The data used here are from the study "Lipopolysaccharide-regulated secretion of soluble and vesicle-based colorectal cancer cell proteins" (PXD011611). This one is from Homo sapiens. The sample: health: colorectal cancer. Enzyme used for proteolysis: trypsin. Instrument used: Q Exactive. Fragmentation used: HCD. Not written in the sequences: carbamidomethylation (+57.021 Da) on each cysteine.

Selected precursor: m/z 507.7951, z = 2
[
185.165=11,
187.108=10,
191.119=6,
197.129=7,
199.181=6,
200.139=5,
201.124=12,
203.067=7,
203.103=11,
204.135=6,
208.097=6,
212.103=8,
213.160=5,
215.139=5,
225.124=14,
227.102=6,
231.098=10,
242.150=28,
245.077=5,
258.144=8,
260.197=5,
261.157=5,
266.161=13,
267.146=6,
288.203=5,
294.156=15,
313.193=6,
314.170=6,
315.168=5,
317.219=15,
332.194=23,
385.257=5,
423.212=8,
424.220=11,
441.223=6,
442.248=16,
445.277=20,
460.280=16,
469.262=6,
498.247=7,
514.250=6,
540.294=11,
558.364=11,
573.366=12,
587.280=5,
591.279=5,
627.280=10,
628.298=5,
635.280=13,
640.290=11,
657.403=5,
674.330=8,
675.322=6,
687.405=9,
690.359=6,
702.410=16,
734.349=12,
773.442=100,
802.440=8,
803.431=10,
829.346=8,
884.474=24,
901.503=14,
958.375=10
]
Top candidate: LQAEIE(+14.02)GLK (high, 90%)
Modifications: methylation on E6 | Chemical formula: C45H79N11O15 | Calculated monoisotopic mass: 1013.5757 Da | Mass error: -0.1 ppm | Bond coverage: 7 of 8 | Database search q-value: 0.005 | Protein match: Keratin, type II cytoskeletal 8 (KRT8, P05787) | Order taken from the database: L8-K9
Marked peaks: 225.124 -> b2-NH3, 242.150 -> b2, 260.197 -> y2, 314.170 -> int. AEI, 317.219 -> y3, 424.220 -> b4-H2O, 442.248 -> y8-H2O++, 460.280 -> y4, 573.366 -> y5, 702.410 -> y6, 773.442 -> y7, 884.474 -> y8-NH3, 901.503 -> y8